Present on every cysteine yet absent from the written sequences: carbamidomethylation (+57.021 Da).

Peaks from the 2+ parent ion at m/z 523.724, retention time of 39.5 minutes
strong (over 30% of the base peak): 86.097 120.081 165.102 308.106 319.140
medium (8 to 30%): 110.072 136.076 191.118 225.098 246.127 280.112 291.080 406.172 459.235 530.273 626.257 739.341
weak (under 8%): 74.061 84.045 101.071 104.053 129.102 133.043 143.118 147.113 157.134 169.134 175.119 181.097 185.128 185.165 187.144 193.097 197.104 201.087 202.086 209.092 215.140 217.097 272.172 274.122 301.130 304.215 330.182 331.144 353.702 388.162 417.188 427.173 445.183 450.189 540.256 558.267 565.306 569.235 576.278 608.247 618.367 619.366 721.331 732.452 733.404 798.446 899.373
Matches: {"FCLGYSHY": "99%"}
Mods: only the fixed ones | Calculated monoisotopic mass: 1045.4328 Da | Matched intensity: 62% | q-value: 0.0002
Annotated peaks: immonium L/I (86.097) | immonium H (110.072) | immonium F (120.081) | immonium C(cam) (133.043) | immonium Y (136.076) | int. SH-CO (197.104) | int. SH (225.098) | int. CL-CO (246.127) | int. CL (274.122) | a2 (280.112) | y2-H2O (301.130) | b2 (308.106) | y2 (319.140) | int. CLG (331.144) | y3-H2O (388.162) | y3 (406.172) | int. GYSH (445.183) | y7(2+) (450.189) | y4 (569.235) | y5-H2O (608.247) | y5 (626.257) | y6-H2O (721.331) | y6 (739.341) | y7 (899.373)

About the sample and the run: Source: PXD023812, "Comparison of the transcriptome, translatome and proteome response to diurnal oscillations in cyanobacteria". Organism: Synechocystis sp. PCC 6803 substr. GT-I. The study asks why oscillating transcription under day-night cycles does not translate into oscillating protein levels in cyanobacteria. Synechocystis sp. PCC 6803 was grown in a turbidostat photobioreactor under an artificial sinusoidal day-night light regime and sampled at five diurnal time points in duplicate. The runs are the shotgun proteomics layer of a transcriptome, translatome and proteome comparison. The sample: strain: PCC 6803 substrain GT-I; material: cells; medium: BG-11; setting: turbidostat photobioreactor, artificial day-night light regime, 7% CO2. Digestion was done with trypsin. Recorded with HCD fragmentation (instrument: Q Exactive HF).